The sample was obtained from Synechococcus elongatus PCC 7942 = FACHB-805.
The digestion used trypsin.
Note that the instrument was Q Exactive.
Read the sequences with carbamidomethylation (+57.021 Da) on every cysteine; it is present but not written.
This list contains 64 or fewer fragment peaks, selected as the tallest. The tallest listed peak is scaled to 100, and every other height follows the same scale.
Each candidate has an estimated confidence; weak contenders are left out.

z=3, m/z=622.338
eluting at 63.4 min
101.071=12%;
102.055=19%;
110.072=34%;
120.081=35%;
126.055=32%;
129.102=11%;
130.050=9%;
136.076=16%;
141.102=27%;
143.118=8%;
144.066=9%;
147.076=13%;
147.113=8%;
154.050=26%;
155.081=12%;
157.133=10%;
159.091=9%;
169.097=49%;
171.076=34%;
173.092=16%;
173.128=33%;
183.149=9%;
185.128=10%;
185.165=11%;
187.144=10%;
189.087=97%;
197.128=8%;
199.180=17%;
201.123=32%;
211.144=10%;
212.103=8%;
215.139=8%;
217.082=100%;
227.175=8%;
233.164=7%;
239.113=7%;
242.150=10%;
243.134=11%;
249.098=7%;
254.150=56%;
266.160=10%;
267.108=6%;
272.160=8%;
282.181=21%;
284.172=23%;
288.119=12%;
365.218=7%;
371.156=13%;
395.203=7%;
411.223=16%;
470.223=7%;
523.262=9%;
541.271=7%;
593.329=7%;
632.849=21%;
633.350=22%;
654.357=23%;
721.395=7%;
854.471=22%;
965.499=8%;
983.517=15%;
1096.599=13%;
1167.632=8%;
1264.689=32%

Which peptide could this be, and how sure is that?
SEATVLPALESILQEHK, probability 0.99

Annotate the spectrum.
147.113: y1, 284.172: y2, 541.271: y4, 654.357: y5, 854.471: y7, 983.517: y8, 1096.599: y9, 1167.632: y10, 1264.689: y11, 632.849: y11(2+), 593.329: y16(3+), 217.082: b2, 288.119: b3, 129.102: y1-18, 266.160: y2-18, 395.203: y3-18, 523.262: y4-18, 965.499: y8-18, 371.156: b4-18, 470.223: b5-18, 189.087: a2, 254.150: internal-ATV-18, 272.160: internal-ATV, 282.181: internal-LPA, 411.223: internal-PALE, 101.071: imm(Q), 102.055: imm(E), 110.072: imm(H), 633.350: y11(2+)+i